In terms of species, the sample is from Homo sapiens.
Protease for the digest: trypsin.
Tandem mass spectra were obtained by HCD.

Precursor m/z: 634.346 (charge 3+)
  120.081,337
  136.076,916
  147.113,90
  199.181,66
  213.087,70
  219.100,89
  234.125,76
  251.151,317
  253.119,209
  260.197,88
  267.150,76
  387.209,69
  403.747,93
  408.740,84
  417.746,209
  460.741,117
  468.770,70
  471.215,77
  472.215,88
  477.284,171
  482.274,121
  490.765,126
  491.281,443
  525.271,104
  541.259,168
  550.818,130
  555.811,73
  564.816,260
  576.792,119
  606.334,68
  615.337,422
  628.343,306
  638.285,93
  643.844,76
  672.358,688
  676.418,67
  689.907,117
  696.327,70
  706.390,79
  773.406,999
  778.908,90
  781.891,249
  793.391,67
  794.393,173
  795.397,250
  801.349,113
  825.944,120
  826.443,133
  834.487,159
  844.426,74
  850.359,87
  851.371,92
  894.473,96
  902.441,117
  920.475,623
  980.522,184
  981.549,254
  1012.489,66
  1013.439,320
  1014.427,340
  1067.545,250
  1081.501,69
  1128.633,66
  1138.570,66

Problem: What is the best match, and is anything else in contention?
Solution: {"IHKPTVSAFFTGPEELK": "99%"}

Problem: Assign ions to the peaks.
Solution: {"120.081": "immonium F", "147.113": "y1+", "251.151": "b2+", "260.197": "y2+", "387.209": "y7++", "408.740": "b8-H2O++", "417.746": "b8++", "460.741": "y8++", "482.274": "b9-H2O++", "491.281": "b9++", "525.271": "y9-H2O++", "555.811": "b10-H2O++", "564.816": "b10++", "606.334": "b11-H2O++", "615.337": "y5+", "628.343": "p-H2O+++", "643.844": "b12++", "672.358": "y6+", "676.418": "b6+", "773.406": "y7+", "825.944": "y15++", "826.443": "y15++ iso1", "834.487": "b8+", "894.473": "y16++", "920.475": "y8+", "981.549": "b9+", "1067.545": "y9+", "1128.633": "b10+"}

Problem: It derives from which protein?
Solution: Kelch repeat and BTB domain-containing protein 6 (KBTBD6, Q86V97), residues 25 to 41.

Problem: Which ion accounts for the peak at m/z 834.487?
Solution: m/z 834.487 = b8+; the first 8 residues (IHKPTVSA), charge 1+.

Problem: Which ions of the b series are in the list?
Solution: b2, b6, b8, b9, b10 and b12.

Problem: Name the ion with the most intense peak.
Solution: The annotation at m/z 773.406 is y7+, which stands for the last 7 residues (TGPEELK), charge 1+.